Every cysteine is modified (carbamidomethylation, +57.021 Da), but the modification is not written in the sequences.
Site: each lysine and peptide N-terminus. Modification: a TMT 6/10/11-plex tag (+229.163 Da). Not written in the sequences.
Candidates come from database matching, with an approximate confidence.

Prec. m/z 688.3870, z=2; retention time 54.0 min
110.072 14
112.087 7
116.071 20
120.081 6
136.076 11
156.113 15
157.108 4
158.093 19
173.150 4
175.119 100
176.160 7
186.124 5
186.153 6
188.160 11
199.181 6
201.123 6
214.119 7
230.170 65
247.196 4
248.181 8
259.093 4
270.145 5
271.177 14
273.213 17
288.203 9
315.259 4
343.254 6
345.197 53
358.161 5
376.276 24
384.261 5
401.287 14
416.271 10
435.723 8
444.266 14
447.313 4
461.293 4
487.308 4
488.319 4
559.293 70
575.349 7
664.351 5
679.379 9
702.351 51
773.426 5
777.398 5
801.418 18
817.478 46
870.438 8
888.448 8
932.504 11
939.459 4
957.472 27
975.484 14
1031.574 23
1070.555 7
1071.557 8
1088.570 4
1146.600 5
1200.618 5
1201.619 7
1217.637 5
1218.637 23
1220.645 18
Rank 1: DVDE(me)VSSLLR
Assignment confidence: fairly high
Calculated mass: 1374.7557 Da; Backbone bonds with an ion: 9 of 9; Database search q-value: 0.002; Observed mass: 1374.759 Da; Order not shown by the fragments: none
Fragment ions:
y1: 175.12
b3: 559.29
whole tag: 230.17
b1: 345.20
b4: 702.35
y7: 817.48
b7-H2O: 957.47
y9: 1031.57
y1-NH3: 158.09
b5: 801.42
y3: 401.29
b2: 444.27
b7: 975.48
y2-NH3: 271.18
y8: 932.50
a2: 416.27
y2: 288.20
parent-H2O 2+: 679.38
b8-H2O 13C: 1071.56
b6-H2O: 870.44
b6: 888.45
b8-H2O: 1070.56
immonium R-NH3: 112.09
y5: 575.35
int(SL): 201.12
a5: 773.43
int(VDE(me)): 358.16
y3-NH3: 384.26
b8: 1088.57
int(DE(me)): 259.09
y4: 488.32
y1-H2O: 157.11

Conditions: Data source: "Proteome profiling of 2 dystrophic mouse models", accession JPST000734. Biological source: Mus musculus. The sample: strain: C57BL/6 background; material: tibialis anterior muscle; health: mixed: healthy and Duchenne muscular dystrophy models; time: 16 weeks of age; multiplexed genotypes: wild type, mdx, mdx52 (3 mice each); fraction: IEF fraction 22. The enzyme used for digestion was trypsin. Data were collected with HCD fragmentation on Q Exactive.